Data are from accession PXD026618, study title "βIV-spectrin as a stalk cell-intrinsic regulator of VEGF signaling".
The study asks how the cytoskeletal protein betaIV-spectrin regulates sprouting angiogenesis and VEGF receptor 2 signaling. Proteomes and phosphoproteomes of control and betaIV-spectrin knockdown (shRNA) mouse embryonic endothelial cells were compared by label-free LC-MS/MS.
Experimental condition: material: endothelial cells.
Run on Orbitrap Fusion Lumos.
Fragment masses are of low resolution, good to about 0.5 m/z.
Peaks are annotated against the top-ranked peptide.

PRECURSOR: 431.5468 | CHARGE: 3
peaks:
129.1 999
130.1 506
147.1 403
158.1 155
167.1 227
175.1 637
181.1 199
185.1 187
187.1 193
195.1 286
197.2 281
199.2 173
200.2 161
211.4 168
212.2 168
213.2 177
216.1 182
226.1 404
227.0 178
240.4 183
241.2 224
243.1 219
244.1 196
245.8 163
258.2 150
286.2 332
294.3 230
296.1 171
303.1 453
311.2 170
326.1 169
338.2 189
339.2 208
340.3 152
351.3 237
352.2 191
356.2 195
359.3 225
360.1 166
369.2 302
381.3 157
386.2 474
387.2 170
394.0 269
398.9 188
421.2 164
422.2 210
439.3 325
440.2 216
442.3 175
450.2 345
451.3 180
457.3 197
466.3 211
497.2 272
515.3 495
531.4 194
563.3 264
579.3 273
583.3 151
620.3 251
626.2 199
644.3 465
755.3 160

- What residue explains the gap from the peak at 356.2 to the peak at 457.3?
  Taking the difference yields 101.1, in agreement with threonine (T), residue mass 101.0.

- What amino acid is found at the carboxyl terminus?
  Residue: arginine (R).

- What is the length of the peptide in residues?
  Its length is 10 residues.

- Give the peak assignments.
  [(175.1, "y1 +R"), (303.1, "y2 +Q"), (450.2, "y3 +M(+15.99)"), (579.3, "y4 +E"), (243.1, "b2 +KN"), (356.2, "b3 +L"), (457.3, "b4 +T"), (422.2, "b7²⁺ +QEE"), (158.1, "y1-NH3"), (338.2, "b3-H2O"), (339.2, "b3-NH3"), (439.3, "b4-H2O"), (226.1, "b2-NH3 or y3²⁺")]

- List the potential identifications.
  KNLTQEEM(+15.99)QR
P(correct): 99%

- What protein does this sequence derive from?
  Eukaryotic translation initiation factor 3 subunit A (Eif3a, P23116), residues 308 to 317.

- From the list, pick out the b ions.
  b2, b3, b4 and b7.

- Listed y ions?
  y1, y2, y3 and y4.

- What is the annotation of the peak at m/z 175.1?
  m/z 175.1: y1, the last residue (R), charge 1+.